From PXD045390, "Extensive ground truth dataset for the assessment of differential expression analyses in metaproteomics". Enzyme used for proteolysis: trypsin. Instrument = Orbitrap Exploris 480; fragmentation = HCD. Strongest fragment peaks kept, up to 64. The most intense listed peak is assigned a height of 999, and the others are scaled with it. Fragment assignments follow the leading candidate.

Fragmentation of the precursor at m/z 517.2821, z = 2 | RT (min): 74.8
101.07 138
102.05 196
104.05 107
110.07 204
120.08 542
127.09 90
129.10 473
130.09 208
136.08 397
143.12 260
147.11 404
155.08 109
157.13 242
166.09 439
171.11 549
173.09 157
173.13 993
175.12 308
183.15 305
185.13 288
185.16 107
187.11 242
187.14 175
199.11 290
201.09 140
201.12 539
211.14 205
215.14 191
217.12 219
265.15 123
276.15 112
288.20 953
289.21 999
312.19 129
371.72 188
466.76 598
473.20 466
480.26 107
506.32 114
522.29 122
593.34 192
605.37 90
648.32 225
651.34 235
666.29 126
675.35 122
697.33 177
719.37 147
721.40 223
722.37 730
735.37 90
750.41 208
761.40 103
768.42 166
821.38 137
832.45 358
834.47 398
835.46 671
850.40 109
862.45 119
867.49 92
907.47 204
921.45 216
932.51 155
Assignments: 102.05 [Imm-E] | 120.08 [Imm-F] | 129.10 [y1-H2O] | 130.09 [y1-NH3] | 147.11 [y1] | 171.11 [a2] | 199.11 [b2] | 276.15 [y2] | 312.19 [b3] | 466.76 [y8++] | 522.29 [y4] | 651.34 [y5] | 722.37 [y6] | 835.46 [y7] | 932.51 [y8]
Assignment: TPLAEFVEK, probability 99%
Formula: C48H76N10O15
Theoretical neutral mass: 1032.5492 Da
Backbone bonds with an ion: 7 of 8
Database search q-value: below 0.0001
Order taken from the database: F6-V7